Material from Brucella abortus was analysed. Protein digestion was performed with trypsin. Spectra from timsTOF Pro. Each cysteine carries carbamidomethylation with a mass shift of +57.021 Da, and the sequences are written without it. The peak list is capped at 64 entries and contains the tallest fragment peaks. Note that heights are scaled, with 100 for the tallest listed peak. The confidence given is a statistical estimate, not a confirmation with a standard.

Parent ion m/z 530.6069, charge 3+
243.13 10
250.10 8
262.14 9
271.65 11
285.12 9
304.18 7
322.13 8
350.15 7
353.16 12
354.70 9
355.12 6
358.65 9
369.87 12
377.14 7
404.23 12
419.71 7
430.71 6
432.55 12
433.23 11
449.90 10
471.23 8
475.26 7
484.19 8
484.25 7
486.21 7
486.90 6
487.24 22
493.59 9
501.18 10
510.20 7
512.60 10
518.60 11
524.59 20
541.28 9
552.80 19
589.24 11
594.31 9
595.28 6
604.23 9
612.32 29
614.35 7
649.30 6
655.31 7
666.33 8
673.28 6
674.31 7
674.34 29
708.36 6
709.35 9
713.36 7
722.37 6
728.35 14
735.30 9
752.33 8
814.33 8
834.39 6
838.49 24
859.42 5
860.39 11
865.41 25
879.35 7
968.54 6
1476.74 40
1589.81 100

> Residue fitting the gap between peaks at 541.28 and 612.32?
With a residue mass of 71.04, alanine (A) matches the gap of 71.04.

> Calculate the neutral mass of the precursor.
1588.799 Da = 3 × (m/z − 1.00728).

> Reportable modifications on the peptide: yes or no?
No modifications to list.

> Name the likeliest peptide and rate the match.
{"LENEHEIIAHTAGR": "99%"}

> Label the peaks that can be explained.
y(4) = 404.23; y(5) = 541.28; y(6) = 612.32; y(8) = 838.49; y(10)(2+) = 552.80; y(12)(2+) = 674.34; y(13) = 1476.74; b(2) = 243.13; b(4) = 486.21; b(6) = 752.33; b(7) = 865.41; b(13)(2+) = 708.36; y(5)-H2O(2+) = 262.14; y(6)-H2O = 594.31; y(7)-NH3(2+) = 354.70; y(9)-H2O(2+) = 475.26; b(6)-NH3 = 735.30; p-H2O(3+) = 524.59; p = 1589.81

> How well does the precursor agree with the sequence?
Referenced to the computed m/z of 530.6059, the error is +1.9 ppm.